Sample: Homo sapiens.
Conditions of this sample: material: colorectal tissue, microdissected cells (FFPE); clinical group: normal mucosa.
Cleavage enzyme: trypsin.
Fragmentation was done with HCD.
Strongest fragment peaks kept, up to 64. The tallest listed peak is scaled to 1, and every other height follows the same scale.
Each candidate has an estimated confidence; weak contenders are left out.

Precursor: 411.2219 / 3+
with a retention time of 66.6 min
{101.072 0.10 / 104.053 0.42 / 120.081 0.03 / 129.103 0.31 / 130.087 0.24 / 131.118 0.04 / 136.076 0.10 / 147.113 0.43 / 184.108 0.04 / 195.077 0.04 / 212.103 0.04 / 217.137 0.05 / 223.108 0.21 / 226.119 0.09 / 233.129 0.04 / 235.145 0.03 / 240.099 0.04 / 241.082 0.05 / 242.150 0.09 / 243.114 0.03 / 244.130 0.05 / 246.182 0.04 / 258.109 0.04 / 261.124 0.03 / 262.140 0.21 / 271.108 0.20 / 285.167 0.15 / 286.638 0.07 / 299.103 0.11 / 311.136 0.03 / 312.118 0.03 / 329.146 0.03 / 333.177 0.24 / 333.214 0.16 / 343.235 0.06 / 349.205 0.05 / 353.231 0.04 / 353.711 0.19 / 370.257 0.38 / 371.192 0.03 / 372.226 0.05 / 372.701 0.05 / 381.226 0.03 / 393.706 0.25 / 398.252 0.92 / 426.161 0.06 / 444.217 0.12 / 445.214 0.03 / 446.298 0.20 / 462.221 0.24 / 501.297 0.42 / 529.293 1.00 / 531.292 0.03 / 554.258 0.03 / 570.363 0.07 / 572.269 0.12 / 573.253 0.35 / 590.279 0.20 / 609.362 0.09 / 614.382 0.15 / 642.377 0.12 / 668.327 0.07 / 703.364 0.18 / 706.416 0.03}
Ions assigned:
b5: 529.293
b4: 398.252
y1: 147.113
a5: 501.297
M immonium: 104.053
a4: 370.257
y5-NH3: 573.253
y1-H2O: 129.103
y3: 333.177
y1-NH3: 130.087
y4: 462.221
y2: 262.140
y5: 590.279
y6: 703.364
b3: 285.167
a6: 614.382
b6: 642.377
y5-H2O: 572.269
Q immonium: 101.072
internal LQ: 242.150
y5-H2O++: 286.638
y2-H2O: 244.130
internal QE: 258.109
internal QE-H2O: 240.099
internal QEA-H2O: 311.136
internal QEA: 329.146
internal LQE: 371.192
b4-NH3: 381.226
Best match: RAGLMLQEADK, 99%
Modifications: none
Chemical formula: C51H90N16O17S
Explained intensity: 70%
Backbone bonds with an ion: 8 of 10
Taxon: Homo sapiens
Measured neutral mass: 1230.644 Da